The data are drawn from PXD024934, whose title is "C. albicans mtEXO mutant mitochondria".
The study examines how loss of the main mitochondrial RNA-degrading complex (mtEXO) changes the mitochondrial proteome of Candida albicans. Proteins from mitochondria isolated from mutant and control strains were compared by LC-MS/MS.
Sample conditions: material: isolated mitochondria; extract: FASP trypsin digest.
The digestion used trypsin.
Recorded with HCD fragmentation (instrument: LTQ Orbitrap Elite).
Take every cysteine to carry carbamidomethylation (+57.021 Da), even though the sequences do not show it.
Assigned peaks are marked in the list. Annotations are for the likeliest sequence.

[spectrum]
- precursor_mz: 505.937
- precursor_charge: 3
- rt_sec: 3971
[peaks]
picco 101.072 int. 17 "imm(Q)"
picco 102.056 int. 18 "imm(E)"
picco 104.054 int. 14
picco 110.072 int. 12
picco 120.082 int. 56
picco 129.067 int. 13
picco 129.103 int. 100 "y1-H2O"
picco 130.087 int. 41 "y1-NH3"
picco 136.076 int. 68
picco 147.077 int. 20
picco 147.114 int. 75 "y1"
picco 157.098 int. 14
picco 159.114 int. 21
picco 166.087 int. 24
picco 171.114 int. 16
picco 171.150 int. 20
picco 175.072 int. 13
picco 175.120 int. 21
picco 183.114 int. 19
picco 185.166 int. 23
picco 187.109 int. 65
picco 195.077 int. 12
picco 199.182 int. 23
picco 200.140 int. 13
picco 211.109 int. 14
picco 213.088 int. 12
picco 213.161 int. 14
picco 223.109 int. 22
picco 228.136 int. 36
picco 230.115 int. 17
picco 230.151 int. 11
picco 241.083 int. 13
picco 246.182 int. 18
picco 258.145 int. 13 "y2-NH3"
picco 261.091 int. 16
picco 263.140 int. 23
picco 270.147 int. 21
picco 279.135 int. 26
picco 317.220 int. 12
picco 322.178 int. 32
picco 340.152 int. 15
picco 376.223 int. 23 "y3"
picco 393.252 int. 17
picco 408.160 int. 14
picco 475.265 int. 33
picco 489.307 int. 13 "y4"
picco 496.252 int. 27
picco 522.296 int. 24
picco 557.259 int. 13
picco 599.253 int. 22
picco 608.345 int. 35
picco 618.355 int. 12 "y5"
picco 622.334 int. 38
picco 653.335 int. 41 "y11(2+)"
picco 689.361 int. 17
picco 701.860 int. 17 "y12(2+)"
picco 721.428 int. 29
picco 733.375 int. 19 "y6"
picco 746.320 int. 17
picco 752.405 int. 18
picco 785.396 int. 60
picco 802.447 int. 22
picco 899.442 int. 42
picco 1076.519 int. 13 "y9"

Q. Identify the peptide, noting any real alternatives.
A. LPTKDDIDELTQK [99%]